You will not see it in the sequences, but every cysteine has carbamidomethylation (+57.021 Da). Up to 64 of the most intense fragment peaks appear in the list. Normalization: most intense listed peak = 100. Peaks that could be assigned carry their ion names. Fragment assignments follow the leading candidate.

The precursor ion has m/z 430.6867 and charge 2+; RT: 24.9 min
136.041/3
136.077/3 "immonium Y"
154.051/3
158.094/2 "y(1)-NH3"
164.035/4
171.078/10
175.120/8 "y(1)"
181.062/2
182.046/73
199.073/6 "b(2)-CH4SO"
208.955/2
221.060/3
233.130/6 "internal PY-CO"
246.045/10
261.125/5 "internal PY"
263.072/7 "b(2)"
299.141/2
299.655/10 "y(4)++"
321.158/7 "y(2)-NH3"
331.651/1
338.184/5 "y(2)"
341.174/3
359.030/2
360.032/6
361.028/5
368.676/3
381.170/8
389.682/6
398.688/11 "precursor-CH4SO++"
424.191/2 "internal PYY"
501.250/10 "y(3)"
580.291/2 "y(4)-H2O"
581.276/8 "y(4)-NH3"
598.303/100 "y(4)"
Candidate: DM(ox)PYYR
Estimated confidence: almost certain
Formula: C38H53N9O12S; Calculated mass: 859.3534 Da; Error: +6.3 ppm; Share of listed intensity explained: 57%; Bond coverage: 4 of 5; Taxon: Homo sapiens

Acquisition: The sample under study is from Homo sapiens. The proteins underwent trypsin digestion. Fragmentation was done with HCD.